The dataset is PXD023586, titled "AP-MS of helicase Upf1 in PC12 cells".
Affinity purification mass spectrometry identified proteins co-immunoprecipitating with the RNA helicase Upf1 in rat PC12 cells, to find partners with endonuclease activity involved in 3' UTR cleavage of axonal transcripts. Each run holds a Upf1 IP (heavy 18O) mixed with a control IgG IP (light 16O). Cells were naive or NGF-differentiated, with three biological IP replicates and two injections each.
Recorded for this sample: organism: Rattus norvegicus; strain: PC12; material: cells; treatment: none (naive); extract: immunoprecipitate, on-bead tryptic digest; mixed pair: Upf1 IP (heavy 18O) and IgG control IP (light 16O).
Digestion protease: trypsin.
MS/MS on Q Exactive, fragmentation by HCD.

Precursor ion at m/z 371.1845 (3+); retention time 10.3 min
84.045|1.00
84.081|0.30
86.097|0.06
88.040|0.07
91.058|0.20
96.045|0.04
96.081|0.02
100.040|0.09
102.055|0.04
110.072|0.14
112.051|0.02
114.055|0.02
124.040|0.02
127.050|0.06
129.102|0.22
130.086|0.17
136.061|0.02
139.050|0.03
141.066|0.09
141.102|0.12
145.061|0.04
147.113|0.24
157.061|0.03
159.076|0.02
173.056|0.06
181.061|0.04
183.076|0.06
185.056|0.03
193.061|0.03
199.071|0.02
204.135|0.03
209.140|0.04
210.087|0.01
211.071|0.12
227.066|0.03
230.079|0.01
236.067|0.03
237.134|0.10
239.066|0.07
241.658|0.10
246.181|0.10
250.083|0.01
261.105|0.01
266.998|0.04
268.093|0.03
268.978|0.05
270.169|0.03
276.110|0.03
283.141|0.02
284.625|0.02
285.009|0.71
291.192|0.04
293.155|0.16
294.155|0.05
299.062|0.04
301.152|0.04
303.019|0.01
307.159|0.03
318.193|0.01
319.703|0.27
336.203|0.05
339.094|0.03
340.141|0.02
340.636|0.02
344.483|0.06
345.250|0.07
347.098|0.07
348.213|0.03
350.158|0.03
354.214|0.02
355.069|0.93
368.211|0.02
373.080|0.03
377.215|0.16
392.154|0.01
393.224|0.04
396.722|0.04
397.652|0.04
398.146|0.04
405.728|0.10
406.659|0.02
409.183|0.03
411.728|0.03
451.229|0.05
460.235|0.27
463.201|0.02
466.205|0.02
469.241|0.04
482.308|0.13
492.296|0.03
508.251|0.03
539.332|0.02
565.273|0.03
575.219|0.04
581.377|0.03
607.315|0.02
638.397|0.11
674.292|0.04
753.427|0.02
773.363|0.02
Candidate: EDDNGVHVVK
Match probability: 0.98
Modified residues: none; Elemental formula: C46H74N14O18; Cleavages seen: 6 of 9; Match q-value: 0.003; Order taken from the database: E1-N4
Marked peaks:
84.045	immonium E-H2O
84.081	immonium K-NH3
88.040	immonium D
102.055	a1
110.072	immonium H
129.102	y1-H2O
130.086	y1-NH3
147.113	y1
227.066	b2-H2O
241.658	y4^2
246.181	y2
291.192	y5^2
319.703	y6^2
345.250	y3
368.211	y7-NH3^2
482.308	y4
581.377	y5
638.397	y6